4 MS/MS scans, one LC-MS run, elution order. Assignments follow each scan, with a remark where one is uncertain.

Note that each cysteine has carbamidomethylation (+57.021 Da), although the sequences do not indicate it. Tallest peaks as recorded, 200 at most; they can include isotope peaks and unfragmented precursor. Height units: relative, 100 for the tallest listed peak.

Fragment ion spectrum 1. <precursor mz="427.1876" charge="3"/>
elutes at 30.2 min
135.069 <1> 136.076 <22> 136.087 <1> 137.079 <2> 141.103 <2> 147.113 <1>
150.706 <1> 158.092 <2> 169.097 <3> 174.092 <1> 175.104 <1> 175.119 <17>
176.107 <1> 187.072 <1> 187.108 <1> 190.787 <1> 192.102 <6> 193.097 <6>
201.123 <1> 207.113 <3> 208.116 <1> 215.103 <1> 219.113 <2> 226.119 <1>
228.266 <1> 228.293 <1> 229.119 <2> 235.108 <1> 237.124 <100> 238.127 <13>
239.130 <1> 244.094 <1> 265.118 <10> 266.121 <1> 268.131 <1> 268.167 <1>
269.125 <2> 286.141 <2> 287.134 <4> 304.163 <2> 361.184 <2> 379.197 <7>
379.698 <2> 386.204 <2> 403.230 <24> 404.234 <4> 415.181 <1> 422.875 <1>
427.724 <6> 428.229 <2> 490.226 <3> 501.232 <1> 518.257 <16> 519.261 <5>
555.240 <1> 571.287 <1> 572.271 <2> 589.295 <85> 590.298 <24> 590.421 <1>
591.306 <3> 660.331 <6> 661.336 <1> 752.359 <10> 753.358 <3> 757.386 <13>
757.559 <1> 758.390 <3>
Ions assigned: no assignments
Putative peptide: no confident match
Neutral mass: 1278.541 Da

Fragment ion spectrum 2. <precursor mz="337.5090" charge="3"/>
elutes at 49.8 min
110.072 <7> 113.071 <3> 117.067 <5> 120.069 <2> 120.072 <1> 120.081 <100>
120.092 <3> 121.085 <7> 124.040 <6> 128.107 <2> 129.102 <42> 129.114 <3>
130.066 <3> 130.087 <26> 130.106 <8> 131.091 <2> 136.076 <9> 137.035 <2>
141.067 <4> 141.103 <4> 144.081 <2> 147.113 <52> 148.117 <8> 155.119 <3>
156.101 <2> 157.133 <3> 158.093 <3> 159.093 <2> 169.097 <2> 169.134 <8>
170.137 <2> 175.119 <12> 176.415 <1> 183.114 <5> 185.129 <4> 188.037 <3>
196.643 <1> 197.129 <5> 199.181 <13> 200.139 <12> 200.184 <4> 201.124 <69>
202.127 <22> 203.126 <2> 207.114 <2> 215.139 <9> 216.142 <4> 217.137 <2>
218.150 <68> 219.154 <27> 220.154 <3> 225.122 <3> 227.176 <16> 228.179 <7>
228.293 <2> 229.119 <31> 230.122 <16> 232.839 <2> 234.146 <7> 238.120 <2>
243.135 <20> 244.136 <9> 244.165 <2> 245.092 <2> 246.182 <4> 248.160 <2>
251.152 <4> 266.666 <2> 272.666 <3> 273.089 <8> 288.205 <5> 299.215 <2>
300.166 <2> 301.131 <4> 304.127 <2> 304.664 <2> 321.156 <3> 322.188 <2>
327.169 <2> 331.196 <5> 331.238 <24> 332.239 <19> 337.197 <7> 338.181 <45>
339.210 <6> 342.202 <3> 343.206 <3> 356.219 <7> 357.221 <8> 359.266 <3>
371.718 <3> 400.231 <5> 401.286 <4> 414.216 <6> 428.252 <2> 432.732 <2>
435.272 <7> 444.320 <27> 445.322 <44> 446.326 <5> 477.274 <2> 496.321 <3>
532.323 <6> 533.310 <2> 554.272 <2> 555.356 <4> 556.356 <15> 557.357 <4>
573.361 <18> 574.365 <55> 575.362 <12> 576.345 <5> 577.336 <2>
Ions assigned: no assignments
Putative peptide: not identified
Neutral mass: 1009.505 Da

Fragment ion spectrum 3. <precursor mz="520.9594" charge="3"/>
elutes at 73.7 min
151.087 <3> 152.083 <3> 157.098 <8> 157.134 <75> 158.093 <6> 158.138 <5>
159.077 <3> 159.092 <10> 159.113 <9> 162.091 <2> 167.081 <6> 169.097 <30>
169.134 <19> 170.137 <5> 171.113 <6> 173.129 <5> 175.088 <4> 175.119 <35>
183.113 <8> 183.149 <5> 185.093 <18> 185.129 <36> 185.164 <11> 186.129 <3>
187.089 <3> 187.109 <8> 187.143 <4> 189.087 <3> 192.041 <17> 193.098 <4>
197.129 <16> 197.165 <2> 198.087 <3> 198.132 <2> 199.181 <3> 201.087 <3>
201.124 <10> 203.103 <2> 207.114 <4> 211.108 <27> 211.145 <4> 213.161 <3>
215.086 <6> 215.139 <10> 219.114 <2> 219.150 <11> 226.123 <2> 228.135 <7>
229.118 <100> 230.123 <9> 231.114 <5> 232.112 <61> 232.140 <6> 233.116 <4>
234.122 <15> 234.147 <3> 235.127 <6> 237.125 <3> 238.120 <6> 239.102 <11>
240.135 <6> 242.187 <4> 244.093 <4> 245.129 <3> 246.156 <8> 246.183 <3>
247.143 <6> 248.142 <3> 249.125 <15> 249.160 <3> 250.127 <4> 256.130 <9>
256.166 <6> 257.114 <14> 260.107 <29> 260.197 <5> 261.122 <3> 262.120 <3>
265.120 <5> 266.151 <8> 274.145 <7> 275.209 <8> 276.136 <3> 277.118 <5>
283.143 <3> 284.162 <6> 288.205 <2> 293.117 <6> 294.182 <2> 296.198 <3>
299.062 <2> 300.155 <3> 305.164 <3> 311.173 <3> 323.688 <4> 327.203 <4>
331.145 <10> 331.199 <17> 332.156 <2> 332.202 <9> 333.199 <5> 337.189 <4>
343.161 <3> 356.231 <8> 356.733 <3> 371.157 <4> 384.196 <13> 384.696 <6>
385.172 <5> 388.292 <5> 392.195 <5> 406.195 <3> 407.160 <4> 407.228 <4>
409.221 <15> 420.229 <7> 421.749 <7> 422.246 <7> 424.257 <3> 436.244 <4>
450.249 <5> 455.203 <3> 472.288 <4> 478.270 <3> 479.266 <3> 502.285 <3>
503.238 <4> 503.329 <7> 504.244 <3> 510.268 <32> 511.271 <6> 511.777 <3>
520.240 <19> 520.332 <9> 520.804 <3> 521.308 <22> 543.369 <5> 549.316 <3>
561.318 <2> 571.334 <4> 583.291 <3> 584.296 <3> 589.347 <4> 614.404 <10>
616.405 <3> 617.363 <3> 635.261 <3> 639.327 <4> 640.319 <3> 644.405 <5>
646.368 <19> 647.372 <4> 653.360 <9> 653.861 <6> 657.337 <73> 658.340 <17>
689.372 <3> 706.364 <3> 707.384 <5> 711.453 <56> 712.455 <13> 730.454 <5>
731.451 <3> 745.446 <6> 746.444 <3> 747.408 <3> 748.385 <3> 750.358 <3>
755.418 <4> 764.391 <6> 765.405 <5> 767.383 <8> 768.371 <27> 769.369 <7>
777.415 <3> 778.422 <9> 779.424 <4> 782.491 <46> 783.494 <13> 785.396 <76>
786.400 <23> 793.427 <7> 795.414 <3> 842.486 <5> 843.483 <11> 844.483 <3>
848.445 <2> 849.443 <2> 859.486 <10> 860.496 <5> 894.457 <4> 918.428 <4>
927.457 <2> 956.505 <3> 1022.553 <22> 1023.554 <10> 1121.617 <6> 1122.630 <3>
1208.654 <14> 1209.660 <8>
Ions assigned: y2 +KK 275.21 | y3 +I 388.29 | y5 +LD 616.41 | y7 +EN 859.49 | y8 +Y 1022.55 | y9 +V 1121.62 | y9²⁺ 561.32 | y10 +S 1208.65 | y11²⁺ +P 653.36 | b2 +AI 185.13 | b3 +A 256.17 | b9-H2O 927.46 | a2 157.13 | a2 13C 158.14 | y11²⁺ 13C 653.86 | y7 13C 860.50 | y8 13C 1023.55 | y9 13C 1122.63 | y10 13C 1209.66
Putative peptide: AIAPSVYENLDIKK, probability 0.90
Molecular formula: C71H117N17O22
Calculated mass: 1559.8559 Da
Neutral mass: 1559.856 Da

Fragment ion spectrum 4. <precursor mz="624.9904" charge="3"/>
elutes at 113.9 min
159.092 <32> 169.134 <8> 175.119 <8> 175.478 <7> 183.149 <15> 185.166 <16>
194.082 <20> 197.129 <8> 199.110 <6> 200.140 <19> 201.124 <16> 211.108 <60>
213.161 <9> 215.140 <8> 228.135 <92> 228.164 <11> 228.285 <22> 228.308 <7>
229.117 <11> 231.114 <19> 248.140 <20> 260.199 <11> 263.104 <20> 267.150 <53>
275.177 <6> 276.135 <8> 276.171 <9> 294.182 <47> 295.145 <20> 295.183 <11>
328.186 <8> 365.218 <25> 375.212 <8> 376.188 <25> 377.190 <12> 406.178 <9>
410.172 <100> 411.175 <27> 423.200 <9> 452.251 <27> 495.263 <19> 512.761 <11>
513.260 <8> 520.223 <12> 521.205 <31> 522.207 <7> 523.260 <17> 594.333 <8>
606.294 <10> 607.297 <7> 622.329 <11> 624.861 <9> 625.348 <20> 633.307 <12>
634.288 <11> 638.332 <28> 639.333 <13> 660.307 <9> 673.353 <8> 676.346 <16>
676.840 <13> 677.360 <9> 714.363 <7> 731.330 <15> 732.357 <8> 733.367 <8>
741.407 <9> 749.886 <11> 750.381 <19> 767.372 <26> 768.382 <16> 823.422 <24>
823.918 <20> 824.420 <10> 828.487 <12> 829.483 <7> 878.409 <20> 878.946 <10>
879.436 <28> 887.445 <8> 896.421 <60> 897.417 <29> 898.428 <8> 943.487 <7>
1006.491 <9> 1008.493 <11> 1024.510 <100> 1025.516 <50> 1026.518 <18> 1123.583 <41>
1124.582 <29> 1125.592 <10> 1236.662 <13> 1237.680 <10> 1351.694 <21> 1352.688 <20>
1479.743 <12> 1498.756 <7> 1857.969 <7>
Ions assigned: no assignments
Putative peptide: unassigned
Neutral mass: 1871.949 Da

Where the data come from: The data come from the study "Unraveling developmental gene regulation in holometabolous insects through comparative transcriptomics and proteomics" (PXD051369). The specimen is from Bombyx mori. Sample conditions: material: whole animal; time: egg, freshly laid (white); stage: egg. The protease here was trypsin. The instrument was Orbitrap Exploris 480, and the fragmentation method was HCD.